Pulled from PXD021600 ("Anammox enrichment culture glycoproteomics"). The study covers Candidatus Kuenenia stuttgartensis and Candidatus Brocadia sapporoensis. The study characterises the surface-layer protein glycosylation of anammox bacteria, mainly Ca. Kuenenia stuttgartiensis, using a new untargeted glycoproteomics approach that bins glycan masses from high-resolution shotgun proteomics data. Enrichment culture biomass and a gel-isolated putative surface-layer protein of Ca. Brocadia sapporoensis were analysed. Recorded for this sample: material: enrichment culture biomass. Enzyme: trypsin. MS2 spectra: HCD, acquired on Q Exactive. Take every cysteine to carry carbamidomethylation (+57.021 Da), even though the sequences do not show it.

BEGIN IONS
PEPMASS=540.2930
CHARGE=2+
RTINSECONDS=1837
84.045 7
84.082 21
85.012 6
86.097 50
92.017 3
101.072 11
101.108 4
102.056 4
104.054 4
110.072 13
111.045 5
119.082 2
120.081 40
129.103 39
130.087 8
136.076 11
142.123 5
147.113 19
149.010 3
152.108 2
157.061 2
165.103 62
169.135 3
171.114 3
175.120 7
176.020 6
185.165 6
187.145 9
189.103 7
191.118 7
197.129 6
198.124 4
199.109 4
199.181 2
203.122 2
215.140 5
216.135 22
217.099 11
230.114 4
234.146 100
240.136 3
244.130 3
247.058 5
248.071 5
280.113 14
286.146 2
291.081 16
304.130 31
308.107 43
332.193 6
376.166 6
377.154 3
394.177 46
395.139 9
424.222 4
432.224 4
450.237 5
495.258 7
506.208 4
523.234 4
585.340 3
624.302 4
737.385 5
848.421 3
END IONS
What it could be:
#1 LTQLEYGQK	99%
PTMs: none; Formula: C48H78N12O16; Theoretical neutral mass: 1078.5659 Da; Error: +5.2 ppm; Explained intensity: 29%; Cleavages seen: 6 of 8; Observed mass: 1078.571 Da
Fragment annotation:
- 84.045: immonium E-H2O
- 84.082: immonium K-NH3
- 86.097: immonium L/I
- 101.072: immonium Q
- 101.108: immonium K
- 102.056: immonium E
- 129.103: y1-H2O
- 130.087: y1-NH3
- 136.076: immonium Y
- 147.113: y1
- 187.145: a2
- 197.129: b2-H2O
- 215.140: b2
- 332.193: y3
- 424.222: y7-H2O^2
- 495.258: y4
- 624.302: y5
- 737.385: y6
- 848.421: y7-NH3